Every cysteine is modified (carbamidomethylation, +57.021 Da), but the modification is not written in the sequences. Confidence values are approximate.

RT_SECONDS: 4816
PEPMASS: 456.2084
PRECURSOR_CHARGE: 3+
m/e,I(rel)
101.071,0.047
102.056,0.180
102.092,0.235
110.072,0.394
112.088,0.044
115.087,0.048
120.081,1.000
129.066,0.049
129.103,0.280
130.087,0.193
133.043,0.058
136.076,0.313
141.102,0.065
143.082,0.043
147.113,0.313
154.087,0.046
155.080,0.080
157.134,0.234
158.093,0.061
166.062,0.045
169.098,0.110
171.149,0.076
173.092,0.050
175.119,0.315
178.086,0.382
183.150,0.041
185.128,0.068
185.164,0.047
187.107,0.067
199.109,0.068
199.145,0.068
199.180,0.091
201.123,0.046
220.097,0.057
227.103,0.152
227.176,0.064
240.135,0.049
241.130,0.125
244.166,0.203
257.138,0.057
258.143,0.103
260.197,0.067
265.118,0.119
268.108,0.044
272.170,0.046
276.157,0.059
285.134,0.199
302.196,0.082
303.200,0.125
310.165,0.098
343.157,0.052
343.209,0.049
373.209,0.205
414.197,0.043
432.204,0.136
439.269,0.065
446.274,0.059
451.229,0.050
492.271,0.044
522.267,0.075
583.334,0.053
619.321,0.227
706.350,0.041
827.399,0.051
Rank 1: FFHFGDENPEK (prob. 0.85)
Mods: none
Monoisotopic mass: 1365.5990 Da
Mass error: +3.2 ppm
Share of listed intensity explained: 37%
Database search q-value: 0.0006
Protein's organism: Caenorhabditis elegans
Observed mass: 1365.603 Da
Annotation: y1 147.113, y2 276.157, y3 373.209, y3++ 187.107, b3 432.204, y1-H2O 129.103, y1-NH3 130.087, y2-H2O 258.143, b3-H2O 414.197, immonium E 102.056, immonium H 110.072, immonium F 120.081

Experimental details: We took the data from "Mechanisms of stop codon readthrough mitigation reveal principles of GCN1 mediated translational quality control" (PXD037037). Species listed for the study: Caenorhabditis elegans and Homo sapiens. Proteolytic enzyme: trypsin. Setup: Q Exactive HF, HCD.